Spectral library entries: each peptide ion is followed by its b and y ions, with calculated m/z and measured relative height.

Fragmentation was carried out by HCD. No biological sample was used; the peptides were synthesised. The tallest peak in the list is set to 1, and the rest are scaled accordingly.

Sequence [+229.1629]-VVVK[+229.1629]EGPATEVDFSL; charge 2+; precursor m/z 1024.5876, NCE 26
<pre>
219.134|0.010 (y(2))
329.239|0.060 (b(1))
366.202|0.010 (y(3))
428.307|0.060 (b(2))
527.375|0.050 (b(3))
619.897|0.060 (b(8)²⁺)
670.421|0.070 (b(9)²⁺)
734.942|0.240 (b(10)²⁺)
784.477|0.390 (b(11)²⁺)
841.990|1.000 (b(12)²⁺)
884.633|0.050 (b(4))
915.524|0.560 (b(13)²⁺)
959.040|0.450 (b(14)²⁺)
978.478|0.030 (y(9))
1013.676|0.100 (b(5))
1035.499|0.060 (y(10))
1070.697|0.050 (b(6))
1164.542|0.020 (y(11))
1238.787|0.020 (b(8))
1339.835|0.010 (b(9))
</pre>

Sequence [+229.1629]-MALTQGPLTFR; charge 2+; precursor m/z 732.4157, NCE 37
<pre>
175.119|0.990 (y(1))
322.187|0.120 (y(2))
361.211|0.930 (b(1))
423.235|0.110 (y(3))
432.248|0.870 (b(2))
545.332|0.710 (b(3))
633.372|0.170 (y(5))
646.380|0.470 (b(4))
690.393|0.410 (y(6))
774.438|0.480 (b(5))
818.452|0.290 (y(7))
831.460|1.000 (b(6))
919.500|0.520 (y(8))
1032.584|0.410 (y(9))
1041.596|0.210 (b(8))
1103.621|0.860 (y(10))
1142.644|0.090 (b(9))
</pre>

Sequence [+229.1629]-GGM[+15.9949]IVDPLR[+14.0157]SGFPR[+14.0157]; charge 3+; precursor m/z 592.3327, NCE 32
<pre>
189.135|0.020 (y(1))
479.285|1.000 (y(8)²⁺)
490.277|0.010 (y(4))
491.249|0.010 (b(3))
577.309|0.040 (y(5))
604.333|0.020 (b(4))
818.428|0.120 (b(6))
</pre>

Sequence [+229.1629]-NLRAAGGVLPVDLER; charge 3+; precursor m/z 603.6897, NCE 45
<pre>
175.119|1.000 (y(1))
304.162|0.060 (y(2))
307.203|0.100 (b(3)²⁺)
342.721|0.010 (b(4)²⁺)
344.213|0.160 (b(1))
364.701|0.020 (y(6)²⁺)
406.751|0.020 (b(6)²⁺)
417.246|0.480 (y(3))
435.261|0.240 (b(7)²⁺)
457.297|0.130 (b(2))
484.796|0.300 (b(8)²⁺)
499.287|0.040 (y(9)²⁺)
532.273|0.140 (y(4))
541.338|0.260 (b(9)²⁺)
589.864|0.030 (b(10)²⁺)
613.398|0.030 (b(3))
631.341|0.120 (y(5))
676.886|0.020 (y(13)²⁺)
684.435|0.030 (b(4))
696.912|0.100 (b(12)²⁺)
728.394|0.350 (y(6))
817.975|0.010 (b(14)²⁺)
841.478|0.090 (y(7))
869.515|0.160 (b(7))
968.584|0.180 (b(8))
997.568|0.030 (y(9))
1081.668|0.090 (b(9))
1125.626|0.040 (y(11))
1196.663|0.060 (y(12))
1392.816|0.010 (b(12))
</pre>

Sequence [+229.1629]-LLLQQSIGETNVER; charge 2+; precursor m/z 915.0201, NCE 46
<pre>
175.119|0.480 (y(1))
304.162|0.060 (y(2))
343.254|1.000 (b(1))
403.230|0.050 (y(3))
456.338|0.670 (b(2))
517.273|0.060 (y(4))
569.422|0.350 (b(3))
618.321|0.110 (y(5))
697.481|0.220 (b(4))
747.363|0.020 (y(6))
804.385|0.050 (y(7))
825.540|0.090 (b(5))
912.572|0.060 (b(6))
917.469|0.030 (y(8))
1004.501|0.040 (y(9))
1132.559|0.020 (y(10))
1260.618|0.020 (y(11))
1373.702|0.020 (y(12))
</pre>

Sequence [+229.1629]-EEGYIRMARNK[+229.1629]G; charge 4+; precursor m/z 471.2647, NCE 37
<pre>
352.224|0.030 (y(4)²⁺)
359.213|0.320 (b(1))
387.743|0.140 (y(5)²⁺)
392.240|0.250 (y(8)³⁺)
433.297|0.250 (y(2))
445.906|0.150 (b(9)³⁺)
453.263|0.540 (y(6)²⁺)
465.601|0.710 (y(10)³⁺)
483.921|0.070 (b(10)³⁺)
488.255|0.440 (b(2))
489.266|0.360 (b(6)²⁺)
508.615|0.290 (y(11)³⁺)
531.314|0.040 (y(7)²⁺)
545.277|1.000 (b(3))
547.340|0.220 (y(3))
554.787|0.050 (b(7)²⁺)
587.856|0.130 (y(8)²⁺)
590.305|0.120 (b(8)²⁺)
668.356|0.050 (b(9)²⁺)
708.340|0.250 (b(4))
821.424|0.040 (b(5))
</pre>

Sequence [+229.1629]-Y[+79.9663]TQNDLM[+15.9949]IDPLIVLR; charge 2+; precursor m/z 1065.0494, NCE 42
<pre>
175.119|0.250 (y(1))
288.203|0.050 (y(2))
387.271|0.060 (y(3))
473.200|0.200 (b(1))
500.355|0.030 (y(4))
574.248|0.070 (b(2))
702.306|0.060 (b(3))
710.492|1.000 (y(6))
816.349|0.060 (b(4))
825.519|0.020 (y(7))
931.376|0.220 (b(5))
938.603|0.010 (y(8))
1044.460|0.050 (b(6))
</pre>

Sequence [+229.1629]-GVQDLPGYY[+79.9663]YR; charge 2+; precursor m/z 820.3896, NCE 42
<pre>
175.119|0.380 (y(1))
287.192|0.400 (b(1))
338.182|0.080 (y(2))
386.260|0.250 (b(2))
514.319|0.140 (b(3))
581.212|0.040 (y(3))
629.346|1.000 (b(4))
742.430|0.200 (b(5))
744.275|0.020 (y(4))
801.297|0.140 (y(5))
839.482|0.020 (b(6))
896.504|0.090 (b(7))
898.349|0.180 (y(6))
1011.434|0.100 (y(7))
1059.567|0.020 (b(8))
1126.460|0.010 (y(8))
</pre>

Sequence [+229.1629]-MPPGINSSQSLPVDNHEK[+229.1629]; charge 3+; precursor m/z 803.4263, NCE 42
<pre>
321.692|0.200 (y(3)²⁺)
361.211|0.980 (b(1))
376.276|0.870 (y(1))
378.714|0.050 (y(4)²⁺)
436.227|0.070 (y(5)²⁺)
458.263|0.190 (b(2))
485.761|0.040 (y(6)²⁺)
505.318|0.760 (y(2))
534.288|0.130 (y(7)²⁺)
612.338|1.000 (b(4))
642.377|0.320 (y(3))
725.422|0.600 (b(5))
756.420|0.250 (y(4))
839.465|0.200 (b(6))
871.447|0.160 (y(5))
926.497|0.100 (b(7))
927.481|0.030 (y(15)²⁺)
970.516|0.070 (y(6))
1013.529|0.070 (b(8))
1067.568|0.280 (y(7))
1141.587|0.020 (b(9))
1228.619|0.030 (b(10))
</pre>